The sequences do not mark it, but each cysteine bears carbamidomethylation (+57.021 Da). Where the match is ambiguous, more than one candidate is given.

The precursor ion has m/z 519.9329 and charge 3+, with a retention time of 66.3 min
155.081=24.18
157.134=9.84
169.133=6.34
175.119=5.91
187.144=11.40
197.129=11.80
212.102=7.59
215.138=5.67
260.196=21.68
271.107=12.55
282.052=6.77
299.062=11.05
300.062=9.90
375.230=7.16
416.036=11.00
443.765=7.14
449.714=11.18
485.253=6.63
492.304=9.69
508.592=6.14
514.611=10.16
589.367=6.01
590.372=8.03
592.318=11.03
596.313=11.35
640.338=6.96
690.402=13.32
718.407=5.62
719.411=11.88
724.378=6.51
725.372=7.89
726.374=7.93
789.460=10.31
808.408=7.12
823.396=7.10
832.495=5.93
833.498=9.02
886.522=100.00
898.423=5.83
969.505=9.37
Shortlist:
  NPYTLDTLHQDLK	confident, 99%
Elemental formula: C69H108N18O23
Monoisotopic mass: 1556.7835 Da
Error: -4.2 ppm
Matched intensity: 14%
Bond coverage: 5 of 12
Interpreted peaks: y2 260.196, y5 640.338, y8 969.505, y8^2 485.253, y10^2 592.318, b2 212.102

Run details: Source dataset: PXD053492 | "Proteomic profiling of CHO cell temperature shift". Sampled organism(s): Cricetulus griseus. Sample details: strain: CHO-K1 (monoclonal antibody producing); material: cells; medium: SFM-II; treatment: temperature shift to 31 °C. Proteins were proteolysed with trypsin. The instrument in this experiment was Orbitrap Eclipse; ions were fragmented by HCD.